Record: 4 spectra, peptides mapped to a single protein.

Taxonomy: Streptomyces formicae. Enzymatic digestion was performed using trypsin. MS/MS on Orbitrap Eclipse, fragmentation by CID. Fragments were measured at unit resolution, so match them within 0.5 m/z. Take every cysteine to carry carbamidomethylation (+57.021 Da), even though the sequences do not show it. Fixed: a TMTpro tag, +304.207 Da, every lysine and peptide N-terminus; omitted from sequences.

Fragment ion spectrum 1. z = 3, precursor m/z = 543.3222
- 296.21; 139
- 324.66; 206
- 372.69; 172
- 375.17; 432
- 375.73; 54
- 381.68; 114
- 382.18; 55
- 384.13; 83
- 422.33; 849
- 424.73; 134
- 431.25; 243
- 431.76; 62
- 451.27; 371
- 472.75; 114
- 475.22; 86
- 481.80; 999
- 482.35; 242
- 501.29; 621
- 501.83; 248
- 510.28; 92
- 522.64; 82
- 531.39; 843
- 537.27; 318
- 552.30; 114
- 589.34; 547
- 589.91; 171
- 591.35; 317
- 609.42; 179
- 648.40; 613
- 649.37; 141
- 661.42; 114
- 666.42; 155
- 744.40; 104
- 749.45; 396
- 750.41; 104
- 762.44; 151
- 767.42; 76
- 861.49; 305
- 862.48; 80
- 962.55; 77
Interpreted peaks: 381.68: b4 2+ | 384.13: y5 2+ | 422.33: b5-H2O 2+ | 424.73: y6-H2O 2+ | 431.25: b5 2+ | 451.27: y1 | 472.75: b6-H2O 2+ | 481.80: b6 2+ | 501.29: b7-H2O 2+ | 510.28: b7 2+ | 537.27: p-H2O 3+ | 552.30: y2 | 589.34: b9 2+ | 591.35: y3-H2O | 609.42: y3 | 648.40: y4-H2O | 661.42: b3 | 666.42: y4 | 744.40: b4-H2O | 762.44: b4 | 767.42: y5 | 861.49: b5 | 862.48: b5 isotope | 962.55: b6
Best match: QEVTVTGGTK (very high, 99%)

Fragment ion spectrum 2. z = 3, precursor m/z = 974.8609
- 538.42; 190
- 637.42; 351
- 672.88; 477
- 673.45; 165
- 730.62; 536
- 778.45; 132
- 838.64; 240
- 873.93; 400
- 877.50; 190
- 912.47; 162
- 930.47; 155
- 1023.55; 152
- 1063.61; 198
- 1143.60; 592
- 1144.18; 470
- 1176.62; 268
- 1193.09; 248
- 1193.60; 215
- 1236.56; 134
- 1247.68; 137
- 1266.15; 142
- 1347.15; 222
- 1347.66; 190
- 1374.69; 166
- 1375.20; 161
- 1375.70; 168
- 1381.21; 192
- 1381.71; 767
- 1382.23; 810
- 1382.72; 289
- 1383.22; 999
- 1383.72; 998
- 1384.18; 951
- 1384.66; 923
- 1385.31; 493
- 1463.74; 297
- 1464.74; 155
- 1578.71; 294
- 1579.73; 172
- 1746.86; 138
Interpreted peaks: 538.42: y2 | 637.42: y3 | 672.88: y6 2+ | 730.62: y7 2+ | 778.45: b6 | 838.64: y9 2+ or y19-H2O 3+ | 873.93: y10 2+ | 877.50: b7 | 912.47: y5 | 930.47: y11 2+ | 1023.55: y13 2+ | 1063.61: b9 | 1143.60: b17 2+ | 1176.62: b10 | 1193.09: b18 2+ | 1236.56: b19 2+ | 1247.68: b11 | 1266.15: y19 2+ | 1463.74: b13 | 1464.74: b13 isotope | 1578.71: b14 | 1579.73: b14 isotope | 1746.86: y10
Best match: SGGANSVSVIATDDKCDVSK (very high, 99%)

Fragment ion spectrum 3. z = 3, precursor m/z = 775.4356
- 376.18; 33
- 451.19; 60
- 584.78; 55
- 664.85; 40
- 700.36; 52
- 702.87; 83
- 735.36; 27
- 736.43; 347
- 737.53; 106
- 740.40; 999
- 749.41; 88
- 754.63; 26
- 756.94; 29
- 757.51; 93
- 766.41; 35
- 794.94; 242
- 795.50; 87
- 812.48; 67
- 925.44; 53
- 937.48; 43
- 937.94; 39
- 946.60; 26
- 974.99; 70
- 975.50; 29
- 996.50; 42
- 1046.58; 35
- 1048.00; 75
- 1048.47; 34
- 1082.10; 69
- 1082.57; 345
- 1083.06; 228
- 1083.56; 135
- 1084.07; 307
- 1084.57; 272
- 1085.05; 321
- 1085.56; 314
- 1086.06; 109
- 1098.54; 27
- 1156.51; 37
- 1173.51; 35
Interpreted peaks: 376.18: b1 | 451.19: y1 | 664.85: y6 2+ | 700.36: y7 2+ | 736.43: y4 | 737.53: y4 isotope | 756.94: y8 2+ | 794.94: b9 2+ | 812.48: b5 | 925.44: b6 | 946.60: y11 2+ | 974.99: y12 2+ | 996.50: b7 | 1156.51: b8
Best match: AGSYEIACKPGMK (very high, 99%)

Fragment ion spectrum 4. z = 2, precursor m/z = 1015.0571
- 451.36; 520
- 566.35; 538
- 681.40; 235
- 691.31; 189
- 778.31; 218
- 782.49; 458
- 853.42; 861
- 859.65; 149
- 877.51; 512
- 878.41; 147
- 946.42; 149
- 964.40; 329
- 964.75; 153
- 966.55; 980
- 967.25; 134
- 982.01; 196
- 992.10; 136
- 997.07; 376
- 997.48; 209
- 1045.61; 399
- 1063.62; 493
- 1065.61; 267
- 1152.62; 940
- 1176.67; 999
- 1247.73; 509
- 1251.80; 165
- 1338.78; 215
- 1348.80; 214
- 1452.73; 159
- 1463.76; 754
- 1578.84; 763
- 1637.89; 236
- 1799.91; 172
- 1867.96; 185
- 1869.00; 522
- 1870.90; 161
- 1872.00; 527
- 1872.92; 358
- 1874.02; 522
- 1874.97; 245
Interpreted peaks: 451.36: y1 | 566.35: y2 | 681.40: y3 | 691.31: b5 | 778.31: b6 | 782.49: y4 | 853.42: y5 | 877.51: b7 | 878.41: b7 isotope | 946.42: b8-H2O | 964.40: b8 | 966.55: y6 | 1045.61: b9-H2O | 1063.62: b9 | 1065.61: y7 | 1152.62: y8 | 1176.67: b10 | 1247.73: b11 | 1251.80: y9 | 1338.78: y10 | 1348.80: b12 | 1452.73: y11 | 1463.76: b13 | 1578.84: b14 | 1637.89: y14
Best match: SGGANSVSVIATDDK (very high, 99%)

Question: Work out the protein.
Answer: Ferrous iron transport periplasmic protein EfeO, contains peptidase-M75 domain and (Frequently) cupredoxin-like domain (KY5_2273, A0A291Q6D4).

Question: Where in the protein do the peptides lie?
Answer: SGGANSVSVIATDDK (35-49), SGGANSVSVIATDDKCDVSK (35-54), AGSYEIACKPGMK (106-118), QEVTVTGGTK (124-133).

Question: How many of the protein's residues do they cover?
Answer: 11%, that is 43 of 391 residues.